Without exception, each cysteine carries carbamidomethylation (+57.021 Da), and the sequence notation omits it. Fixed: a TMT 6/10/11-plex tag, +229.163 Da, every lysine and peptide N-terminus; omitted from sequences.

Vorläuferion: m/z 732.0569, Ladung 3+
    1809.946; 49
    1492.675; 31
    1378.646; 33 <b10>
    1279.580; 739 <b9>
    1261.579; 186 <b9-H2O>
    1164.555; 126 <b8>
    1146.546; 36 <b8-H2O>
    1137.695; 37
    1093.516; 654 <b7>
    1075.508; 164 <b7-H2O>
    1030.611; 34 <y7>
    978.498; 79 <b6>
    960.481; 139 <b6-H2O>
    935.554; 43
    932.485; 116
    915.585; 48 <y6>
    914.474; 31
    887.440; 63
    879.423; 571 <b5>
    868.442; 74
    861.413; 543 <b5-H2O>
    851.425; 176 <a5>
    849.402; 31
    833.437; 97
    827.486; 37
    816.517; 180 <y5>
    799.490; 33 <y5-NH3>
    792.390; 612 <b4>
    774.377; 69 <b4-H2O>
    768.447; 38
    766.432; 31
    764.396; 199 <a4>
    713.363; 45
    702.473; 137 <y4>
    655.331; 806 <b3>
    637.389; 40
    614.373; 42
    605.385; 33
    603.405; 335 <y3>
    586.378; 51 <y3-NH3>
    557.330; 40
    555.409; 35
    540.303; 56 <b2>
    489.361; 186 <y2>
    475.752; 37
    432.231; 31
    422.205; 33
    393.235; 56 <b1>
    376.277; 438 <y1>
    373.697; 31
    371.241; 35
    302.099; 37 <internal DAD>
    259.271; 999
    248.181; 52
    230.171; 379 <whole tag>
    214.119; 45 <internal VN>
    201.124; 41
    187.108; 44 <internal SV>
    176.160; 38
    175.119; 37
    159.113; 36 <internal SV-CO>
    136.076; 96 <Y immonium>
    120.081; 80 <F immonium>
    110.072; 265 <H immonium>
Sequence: YFDHSVDADVNVNLK
Reliability: 99%
Not ruled out: n/a
Modifications: only the fixed ones | Monoisotopic mass: 2193.1472 Da | Error: +0.8 ppm | Matched intensity: 77% | Bond coverage: 14 of 14 | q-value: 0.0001 | Observed mass: 2193.149 Da

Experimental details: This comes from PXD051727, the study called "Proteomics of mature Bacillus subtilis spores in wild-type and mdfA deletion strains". The biological material was derived from Bacillus subtilis PY79. Recorded for this sample: strain: PY79; material: mature spores; extract: high pH reversed-phase peptide fraction; fraction: 3. The protease used was trypsin. Acquired on Orbitrap Fusion.